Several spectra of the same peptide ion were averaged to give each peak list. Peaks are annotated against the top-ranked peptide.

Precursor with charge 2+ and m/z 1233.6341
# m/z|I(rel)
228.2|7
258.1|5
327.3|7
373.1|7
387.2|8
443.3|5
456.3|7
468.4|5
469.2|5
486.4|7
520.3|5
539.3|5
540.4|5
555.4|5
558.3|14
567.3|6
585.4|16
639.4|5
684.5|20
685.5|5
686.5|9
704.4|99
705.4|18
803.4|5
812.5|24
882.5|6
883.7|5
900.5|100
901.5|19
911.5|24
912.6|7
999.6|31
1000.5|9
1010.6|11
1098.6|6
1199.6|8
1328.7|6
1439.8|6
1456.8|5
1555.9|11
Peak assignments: 327.3 (b3), 456.3 (b4), 520.3 (y4), 567.3 (b5-18), 585.4 (b5), 684.5 (b6), 685.5 (b6 isotope), 686.5 (y6-18), 704.4 (y6), 705.4 (y6 isotope), 803.4 (y7), 812.5 (b7), 882.5 (y8-18), 900.5 (y8), 901.5 (y8 isotope), 911.5 (b8), 912.6 (b8 isotope), 999.6 (y9), 1000.5 (y9 isotope), 1010.6 (b9), 1098.6 (y10), 1199.6 (y11), 1328.7 (y12), 1456.8 (y13), 1555.9 (y14)
Top candidate: VVQEEVQVVQETVVPVPSEEDK
Certainty: 0.99
Modified residues: none
Formula: C107H176N26O40
Theoretical neutral mass: 2465.2537 Da
Share of listed intensity explained: 83%

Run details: Source species: Zea mays. Which fragmentation method? HCD. MS2 resolution: low (0.5 m/z tolerance).